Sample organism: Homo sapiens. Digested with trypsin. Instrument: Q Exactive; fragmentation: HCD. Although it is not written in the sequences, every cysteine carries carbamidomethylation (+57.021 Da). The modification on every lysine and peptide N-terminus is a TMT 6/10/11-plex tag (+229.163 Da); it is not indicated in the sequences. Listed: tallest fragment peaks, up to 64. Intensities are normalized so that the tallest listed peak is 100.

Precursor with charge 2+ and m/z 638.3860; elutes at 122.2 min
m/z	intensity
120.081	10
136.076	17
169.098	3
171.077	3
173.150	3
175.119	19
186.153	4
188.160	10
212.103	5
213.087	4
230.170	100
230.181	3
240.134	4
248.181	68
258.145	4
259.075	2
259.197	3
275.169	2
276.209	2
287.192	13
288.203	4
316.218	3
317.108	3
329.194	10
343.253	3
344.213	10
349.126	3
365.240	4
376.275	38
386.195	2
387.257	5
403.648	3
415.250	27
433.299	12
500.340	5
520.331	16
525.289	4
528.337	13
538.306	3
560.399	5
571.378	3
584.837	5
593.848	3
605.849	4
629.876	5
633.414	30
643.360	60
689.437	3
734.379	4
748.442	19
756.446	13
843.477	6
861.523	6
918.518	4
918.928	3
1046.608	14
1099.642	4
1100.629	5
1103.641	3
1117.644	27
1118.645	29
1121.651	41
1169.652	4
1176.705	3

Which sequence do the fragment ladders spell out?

The 2+ precursor at m/z 638.3860 corresponds to a neutral mass of 1274.757 Da.

Starting from water plus a proton (19.018), the y series reads from the C-terminus:
y1 376.275: +357.257 = K(+229.16)
y2 433.299: +57.024 = G
y3 520.331: +87.032 = S
y4 633.414: +113.083 = L/I
y5 748.442: +115.028 = D
y6 861.523: +113.081 = L/I
From the end of the y ladder to the whole peptide (MH+): 414.24 = a gap, perhaps A + N, or G + Q, after taking off the terminal +229.16

The b series goes from the N-terminus, and its starting value is a proton (1.007):
b1 287.192: +286.185 = G with the terminal +229.16
b2 415.250: +128.058 = Q
b3 528.337: +113.087 = L/I
b4 643.360: +115.023 = D
b5 756.446: +113.086 = L/I
b6 843.477: +87.031 = S
MH+ less water exceeds the last b ion by 414.28, corresponding to a gap, perhaps G + K(+229.16)

Match: GQLDLSGK, calculated mass 1274.760 Da. The steps do not tell L from I, so the letters chosen there are not shown by the ladders.

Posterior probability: 0.99
Fragment ions:
230.170: intact tag
643.360: b4
376.275: y1
633.414: y4
415.250: b2
748.442: y5
520.331: y3
756.446: b5
528.337: b3
287.192: b1
433.299: y2
843.477: b6
861.523: y6
500.340: a3
387.257: a2
629.876: precursor-NH3++
240.134: internal LSG-H2O
258.145: internal LSG
259.197: a1